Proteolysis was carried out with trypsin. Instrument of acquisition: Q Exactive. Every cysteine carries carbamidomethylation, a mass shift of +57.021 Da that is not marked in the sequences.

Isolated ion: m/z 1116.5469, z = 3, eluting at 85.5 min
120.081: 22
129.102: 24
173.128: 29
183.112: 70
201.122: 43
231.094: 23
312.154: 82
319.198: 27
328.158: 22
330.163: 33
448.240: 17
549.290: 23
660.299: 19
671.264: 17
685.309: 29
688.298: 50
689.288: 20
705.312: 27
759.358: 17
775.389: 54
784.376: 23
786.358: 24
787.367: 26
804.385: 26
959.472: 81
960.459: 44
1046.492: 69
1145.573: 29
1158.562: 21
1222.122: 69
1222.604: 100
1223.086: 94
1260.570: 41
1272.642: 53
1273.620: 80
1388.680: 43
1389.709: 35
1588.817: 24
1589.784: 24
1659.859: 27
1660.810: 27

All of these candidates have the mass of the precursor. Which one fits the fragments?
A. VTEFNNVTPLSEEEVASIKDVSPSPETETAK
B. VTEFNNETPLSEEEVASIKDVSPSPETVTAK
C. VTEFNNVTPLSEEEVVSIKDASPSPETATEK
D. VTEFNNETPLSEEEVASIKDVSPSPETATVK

Chosen: A (VTEFNNVTPLSEEEVASIKDVSPSPETETAK).

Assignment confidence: 99%
Ion assignments:
| m/z | ion |
|---|---|
| 319.198 | y3 |
| 448.240 | y4 |
| 549.290 | y5 |
| 775.389 | y7 |
| 959.472 | y9 |
| 1046.492 | y10 |
| 1145.573 | y11 |
| 1388.680 | y13 |
| 1588.817 | y15 |
| 1659.859 | y16 |
| 1222.122 | y23++ |
| 1272.642 | y24++ |
| 201.122 | b2 |
| 330.163 | b3 |
| 705.312 | b6 |
| 804.385 | b7 |
| 129.102 | y1-H2O |
| 183.112 | b2-H2O |
| 312.154 | b3-H2O |
| 688.298 | b6-NH3 |
| 787.367 | b7-NH3 |
| 173.128 | a2 |
| 685.309 | internal PLSEEE |
| 120.081 | immonium F |